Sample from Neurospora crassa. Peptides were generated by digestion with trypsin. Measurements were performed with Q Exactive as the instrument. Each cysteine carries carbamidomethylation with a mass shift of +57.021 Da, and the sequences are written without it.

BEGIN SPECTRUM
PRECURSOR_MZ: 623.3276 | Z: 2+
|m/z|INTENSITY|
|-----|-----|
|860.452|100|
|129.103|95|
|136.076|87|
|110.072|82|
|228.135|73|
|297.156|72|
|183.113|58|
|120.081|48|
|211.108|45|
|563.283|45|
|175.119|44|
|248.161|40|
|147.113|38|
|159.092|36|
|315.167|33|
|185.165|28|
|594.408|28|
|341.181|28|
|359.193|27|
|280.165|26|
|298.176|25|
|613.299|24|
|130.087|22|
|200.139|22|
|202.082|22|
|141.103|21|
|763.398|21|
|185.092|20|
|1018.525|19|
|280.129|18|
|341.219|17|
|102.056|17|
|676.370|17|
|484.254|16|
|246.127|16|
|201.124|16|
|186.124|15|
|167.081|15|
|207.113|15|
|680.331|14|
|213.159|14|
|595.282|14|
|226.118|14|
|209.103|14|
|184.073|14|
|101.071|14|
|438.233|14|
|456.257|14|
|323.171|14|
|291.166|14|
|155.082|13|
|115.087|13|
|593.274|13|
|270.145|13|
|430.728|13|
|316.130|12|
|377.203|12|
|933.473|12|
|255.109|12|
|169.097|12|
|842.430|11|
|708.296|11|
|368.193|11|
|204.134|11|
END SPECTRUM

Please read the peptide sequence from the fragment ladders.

The precursor ion at m/z 623.3276 carries charge 2+, so its neutral mass is 1244.641 Da.

Series: y; read from: C-terminus; start: water plus a proton (19.018):
y1 147.113: +128.095 = K
y2 248.161: +101.048 = T
y3 377.203: +129.042 = E
y4 563.283: +186.080 = W
y5 676.370: +113.087 = L/I
y6 763.398: +87.028 = S
y7 860.452: +97.054 = P
y9 1018.525: +158.073 = possibly A + S, or G + T
The last y ion falls 227.12 short of MH+, which corresponds to possibly A + R, or L/I + N, or Q + V

b series (read from the N-terminus; start 1.007, a proton):
b2 228.135: +227.128 = possibly A + R, or L/I + N, or Q + V
b3 315.167: +87.032 = S

b 315.167 plus y 860.452 differs from the neutral mass plus two protons by 71.04 = A

Result: {227.128}SAPSLWETK, incomplete where a mass is shown. Each L may be isoleucine.

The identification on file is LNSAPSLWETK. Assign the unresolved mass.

227.128 Da is LN, whose residues add up to 227.127.
Its calculated mass is 1244.640 Da, and the precursor gives 1244.641.

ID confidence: secure, 99%
Ions assigned: 102.06 [E immonium], 129.10 [y1-H2O], 130.09 [y1-NH3], 147.11 [y1], 159.09 [W immonium], 200.14 [a2], 211.11 [b2-NH3], 228.14 [b2], 248.16 [y2], 280.17 [PSL-H2O internal], 297.16 [b3-H2O], 298.18 [PSL internal], 315.17 [b3], 359.19 [y3-H2O], 368.19 [b4-H2O], 377.20 [y3], 430.73 [y7^2+], 484.25 [PSLW internal], 563.28 [y4], 613.30 [PSLWE internal], 676.37 [y5], 763.40 [y6], 860.45 [y7], 1018.53 [y9]